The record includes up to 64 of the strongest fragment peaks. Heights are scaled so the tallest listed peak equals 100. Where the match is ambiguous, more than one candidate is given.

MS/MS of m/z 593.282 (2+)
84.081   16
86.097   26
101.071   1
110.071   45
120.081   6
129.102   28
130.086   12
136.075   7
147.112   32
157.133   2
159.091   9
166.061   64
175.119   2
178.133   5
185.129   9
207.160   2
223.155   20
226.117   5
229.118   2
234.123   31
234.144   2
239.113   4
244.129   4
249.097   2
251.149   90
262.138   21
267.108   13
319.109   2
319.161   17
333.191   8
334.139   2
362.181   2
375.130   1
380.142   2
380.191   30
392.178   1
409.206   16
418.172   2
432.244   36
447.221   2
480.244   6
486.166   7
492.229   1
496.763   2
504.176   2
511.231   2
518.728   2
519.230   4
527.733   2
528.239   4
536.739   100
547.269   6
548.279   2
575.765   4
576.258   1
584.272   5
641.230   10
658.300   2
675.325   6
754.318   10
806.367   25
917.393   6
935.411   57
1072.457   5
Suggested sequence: IHEMQDLGDK (prob. 0.99)
Explained intensity: 73% | Backbone bonds with an ion: 9 of 9 | Organism: Homo sapiens | Residues whose order the peaks leave open: none
Assigned peaks: y1 147.11, y2 262.14, y3 319.16, y4 432.24, y5 547.27, y6 675.33, y7 806.37, y8 935.41, y9^2 536.74, b2 251.15, b3 380.19, b4 511.23, b6 754.32, y1-18 129.10, y1-17 130.09, y2-18 244.13, y6-17 658.30, y8-18 917.39, y9-18^2 527.73, b3-18 362.18, a2 223.16, prec-18^2 584.27, DL internal 229.12, HE-28 internal 239.11, HE-18 internal 249.10, HE internal 267.11, MQD internal 375.13, EMQD internal 504.18, imm(K-17) 84.08, imm(L/I) 86.10, imm(Q) 101.07, imm(H) 110.07

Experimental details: The biological material was derived from Homo sapiens. Sample conditions: strain: K562; treatment: none (nuclear proteome); extract: nuclear extract, FASP digest; method: label-free, SAX fractionation; fraction: SAX pH 6. The experiment used HCD for fragmentation.